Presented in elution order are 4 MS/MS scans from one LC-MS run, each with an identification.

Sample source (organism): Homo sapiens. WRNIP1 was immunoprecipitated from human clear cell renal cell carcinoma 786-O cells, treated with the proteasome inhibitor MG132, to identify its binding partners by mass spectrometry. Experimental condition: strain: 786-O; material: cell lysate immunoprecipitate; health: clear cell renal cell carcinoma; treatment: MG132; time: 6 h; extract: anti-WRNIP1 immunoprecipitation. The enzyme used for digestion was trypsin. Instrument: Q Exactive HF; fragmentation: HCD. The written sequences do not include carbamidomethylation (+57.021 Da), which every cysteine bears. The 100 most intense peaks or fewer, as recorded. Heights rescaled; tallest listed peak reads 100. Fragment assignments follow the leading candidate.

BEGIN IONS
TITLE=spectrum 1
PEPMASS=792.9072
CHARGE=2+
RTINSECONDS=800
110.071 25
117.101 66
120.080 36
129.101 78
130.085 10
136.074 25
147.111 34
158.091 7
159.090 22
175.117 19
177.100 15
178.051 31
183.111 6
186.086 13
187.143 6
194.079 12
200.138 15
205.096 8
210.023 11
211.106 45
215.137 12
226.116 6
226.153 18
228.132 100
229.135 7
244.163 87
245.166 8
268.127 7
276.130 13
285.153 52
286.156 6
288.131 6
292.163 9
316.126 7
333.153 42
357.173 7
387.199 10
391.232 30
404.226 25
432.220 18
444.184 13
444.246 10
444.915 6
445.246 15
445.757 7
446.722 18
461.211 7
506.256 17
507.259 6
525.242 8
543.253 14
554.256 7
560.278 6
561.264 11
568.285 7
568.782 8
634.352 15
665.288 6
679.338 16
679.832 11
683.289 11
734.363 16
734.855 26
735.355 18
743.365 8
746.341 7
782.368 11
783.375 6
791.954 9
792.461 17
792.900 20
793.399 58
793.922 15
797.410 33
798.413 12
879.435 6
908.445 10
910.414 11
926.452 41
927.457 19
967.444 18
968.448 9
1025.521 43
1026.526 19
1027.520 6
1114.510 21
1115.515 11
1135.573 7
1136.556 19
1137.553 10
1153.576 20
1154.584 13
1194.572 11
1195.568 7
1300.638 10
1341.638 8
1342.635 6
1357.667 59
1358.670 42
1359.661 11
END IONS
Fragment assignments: 120.080 F immonium, 129.101 y1-H2O, 130.085 y1-NH3, 136.074 Y immonium, 147.111 y1, 158.091 internal QG-CO, 177.100 internal GF-CO, 186.086 internal QG, 200.138 a2, 205.096 internal GF, 211.106 b2-NH3, 226.153 y2-H2O, 228.132 b2, 229.135 b2 isotope, 244.163 y2, 245.166 y2 isotope, 268.127 b3-NH3, 276.130 internal FQ, 285.153 b3, 286.156 b3 isotope, 292.163 internal YK, 333.153 internal QGF, 357.173 internal QVE, 391.232 y3, 404.226 a4, 432.220 b4, 461.211 internal QGFQ, 506.256 y4, 507.259 y4 isotope, 543.253 b5-NH3, 554.256 internal YKDF, 560.278 b5, 568.285 y9-H2O++, 568.782 y9-NH3++, 634.352 y5, 679.338 y11++, 734.363 y12-H2O++, 734.855 y12-NH3++, 735.355 y12-NH3++ isotope, 743.365 y12++, 792.900 precursor++, 797.410 y6, 798.413 y6 isotope, 908.445 y7-H2O, 926.452 y7, 927.457 y7 isotope, 1025.521 y8, 1026.526 y8 isotope, 1027.520 y8 2nd isotope, 1135.573 y9-H2O, 1136.556 y9-NH3, 1137.553 y9-NH3 isotope, 1153.576 y9, 1154.584 y9 isotope, 1194.572 b10, 1195.568 b10 isotope, 1300.638 y10, 1341.638 b11, 1342.635 b11 isotope, 1357.667 y11, 1358.670 y11 isotope
Likeliest peptide: VQGFQVEYKDFPK (prob. 0.99)
Error: +0.9 ppm
Explained intensity: 70%

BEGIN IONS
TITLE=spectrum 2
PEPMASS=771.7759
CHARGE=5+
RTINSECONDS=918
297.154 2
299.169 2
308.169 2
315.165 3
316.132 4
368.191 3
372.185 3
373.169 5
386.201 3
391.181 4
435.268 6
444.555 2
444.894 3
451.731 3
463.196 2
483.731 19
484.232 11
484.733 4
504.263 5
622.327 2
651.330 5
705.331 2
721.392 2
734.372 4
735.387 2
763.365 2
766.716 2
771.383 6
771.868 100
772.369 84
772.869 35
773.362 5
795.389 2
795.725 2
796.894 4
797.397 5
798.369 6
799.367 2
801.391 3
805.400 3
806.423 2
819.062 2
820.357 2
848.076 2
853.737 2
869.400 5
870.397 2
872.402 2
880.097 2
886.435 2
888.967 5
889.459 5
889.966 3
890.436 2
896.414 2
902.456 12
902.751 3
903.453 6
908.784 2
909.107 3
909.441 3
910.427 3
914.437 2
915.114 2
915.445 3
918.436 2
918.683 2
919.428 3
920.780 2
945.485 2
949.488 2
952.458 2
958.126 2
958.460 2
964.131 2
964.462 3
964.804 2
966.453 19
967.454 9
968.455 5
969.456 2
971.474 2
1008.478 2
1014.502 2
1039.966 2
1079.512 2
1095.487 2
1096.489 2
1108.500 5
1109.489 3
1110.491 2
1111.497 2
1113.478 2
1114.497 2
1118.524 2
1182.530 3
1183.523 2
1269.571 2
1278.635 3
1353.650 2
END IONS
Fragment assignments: 297.154 internal INS-H2O, 299.169 b3, 308.169 internal GIH, 315.165 internal INS, 316.132 internal PAM[Oxidation], 368.191 b4-H2O, 372.185 internal NSLG, 373.169 y3-H2O, 386.201 b4, 391.181 y3, 451.731 y8-CH4SO++, 463.196 internal PAM[Oxidation]F, 483.731 y8++, 484.232 y8++ isotope, 484.733 y8++ 2nd isotope, 504.263 y4, 651.330 y5, 734.372 y6-CH4SO, 798.369 y6, 799.367 y6 isotope, 805.400 y7-CH4SO, 869.400 y7, 870.397 y7 isotope, 888.967 b17++, 902.456 y8-CH4SO, 903.453 y8-CH4SO isotope, 920.780 b27+++, 964.462 precursor++++, 966.453 y8, 967.454 y8 isotope, 968.455 y8 2nd isotope, 969.456 y8 3rd isotope, 1039.966 y19++, 1095.487 y9, 1096.489 y9 isotope, 1118.524 y10-CH4SO, 1182.530 y10, 1183.523 y10 isotope, 1269.571 y11
Likeliest peptide: AINSLGIHVLDSSRPTDPLSHSSNSSSEPAM[Oxidation]FIEDK (prob. 0.90)
Error: +0.1 ppm
Explained intensity: 33%

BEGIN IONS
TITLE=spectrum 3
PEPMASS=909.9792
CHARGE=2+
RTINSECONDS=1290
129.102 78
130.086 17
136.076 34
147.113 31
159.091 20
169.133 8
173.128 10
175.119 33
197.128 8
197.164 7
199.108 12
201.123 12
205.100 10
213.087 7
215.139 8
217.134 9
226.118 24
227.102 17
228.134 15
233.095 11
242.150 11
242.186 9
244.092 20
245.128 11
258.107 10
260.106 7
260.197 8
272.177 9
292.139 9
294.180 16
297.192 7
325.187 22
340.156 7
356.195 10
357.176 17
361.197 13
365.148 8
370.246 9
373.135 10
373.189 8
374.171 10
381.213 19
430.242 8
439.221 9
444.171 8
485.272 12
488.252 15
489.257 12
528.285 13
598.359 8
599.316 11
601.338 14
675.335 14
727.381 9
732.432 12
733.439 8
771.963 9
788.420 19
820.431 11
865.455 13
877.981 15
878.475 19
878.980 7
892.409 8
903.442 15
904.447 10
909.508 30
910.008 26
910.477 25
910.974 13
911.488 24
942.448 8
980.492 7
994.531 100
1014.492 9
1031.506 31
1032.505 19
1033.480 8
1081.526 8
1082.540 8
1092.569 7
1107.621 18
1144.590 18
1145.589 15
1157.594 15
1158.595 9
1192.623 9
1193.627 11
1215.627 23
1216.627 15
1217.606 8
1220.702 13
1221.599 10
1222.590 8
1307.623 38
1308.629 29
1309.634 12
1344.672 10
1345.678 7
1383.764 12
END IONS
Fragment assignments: 129.102 y1-H2O, 130.086 y1-NH3, 136.076 Y immonium, 147.113 y1, 242.186 b2, 294.180 y2, 370.246 b3, 381.213 y3, 485.272 b4, 528.285 y4, 598.359 b5, 599.316 y5, 727.381 y6, 877.981 precursor-CH4SO++, 878.475 precursor-CH4SO++ isotope, 878.980 precursor-CH4SO++ 2nd isotope, 994.531 y9-CH4SO, 1092.569 b9, 1157.594 y10-CH4SO, 1158.595 y10-CH4SO isotope, 1221.599 y10
Likeliest peptide: KLQDLYM[Oxidation]ALQAFSFK (prob. 0.99)
Error: +2.9 ppm
Explained intensity: 30%

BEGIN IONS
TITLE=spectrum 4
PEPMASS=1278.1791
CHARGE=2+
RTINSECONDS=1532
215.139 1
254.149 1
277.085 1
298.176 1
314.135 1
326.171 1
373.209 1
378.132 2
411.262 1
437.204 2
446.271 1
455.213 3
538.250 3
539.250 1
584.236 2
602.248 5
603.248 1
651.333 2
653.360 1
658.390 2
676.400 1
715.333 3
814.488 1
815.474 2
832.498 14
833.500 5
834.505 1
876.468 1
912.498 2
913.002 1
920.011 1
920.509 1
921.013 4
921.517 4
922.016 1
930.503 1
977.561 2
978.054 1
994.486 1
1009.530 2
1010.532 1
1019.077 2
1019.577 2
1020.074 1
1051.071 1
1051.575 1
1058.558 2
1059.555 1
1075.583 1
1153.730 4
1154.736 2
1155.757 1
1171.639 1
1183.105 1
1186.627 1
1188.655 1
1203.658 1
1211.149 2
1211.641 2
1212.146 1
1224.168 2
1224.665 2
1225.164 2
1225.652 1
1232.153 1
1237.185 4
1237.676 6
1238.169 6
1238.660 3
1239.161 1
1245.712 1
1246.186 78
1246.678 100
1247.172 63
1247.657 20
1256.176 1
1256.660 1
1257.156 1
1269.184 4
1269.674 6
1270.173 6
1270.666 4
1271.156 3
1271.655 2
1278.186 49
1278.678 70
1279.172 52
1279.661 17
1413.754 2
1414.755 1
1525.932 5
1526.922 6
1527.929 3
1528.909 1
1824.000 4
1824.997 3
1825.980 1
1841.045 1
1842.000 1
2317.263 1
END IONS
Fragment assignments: 298.176 a3, 326.171 b3, 378.132 internal TEM[Oxidation], 411.262 internal LPSI, 437.204 b4-H2O, 455.213 b4, 538.250 b5-CH4SO, 539.250 b5-CH4SO isotope, 584.236 b5-H2O, 602.248 b5, 603.248 b5 isotope, 651.333 b6-CH4SO, 653.360 internal PSILNQ, 715.333 b6, 814.488 y7-H2O, 815.474 y7-NH3, 832.498 y7, 833.500 y7 isotope, 834.505 y7 2nd isotope, 912.498 y17-NH3++, 913.002 y17-NH3++ isotope, 921.013 y17++, 921.517 y17++ isotope, 922.016 y17++ 2nd isotope, 930.503 y8-NH3, 977.561 y18++, 978.054 y18++ isotope, 994.486 b9-H2O, 1019.077 y19-CH4SO++, 1019.577 y19-CH4SO++ isotope, 1020.074 y19-CH4SO++ 2nd isotope, 1051.071 y19++, 1051.575 y19++ isotope, 1058.558 y10-NH3, 1059.555 y10-NH3 isotope, 1075.583 y10, 1171.639 y11-NH3, 1246.186 precursor-CH4SO++, 1246.678 precursor-CH4SO++ isotope, 1247.172 precursor-CH4SO++ 2nd isotope, 1413.754 y13-NH3, 1414.755 y13-NH3 isotope, 1824.000 y17-NH3, 1824.997 y17-NH3 isotope
Likeliest peptide: [Gln->pyro-Glu]-QLTEM[Oxidation]LPSILNQLGADSLTSLRR (prob. 0.90)
Error: +0.5 ppm
Explained intensity: 51%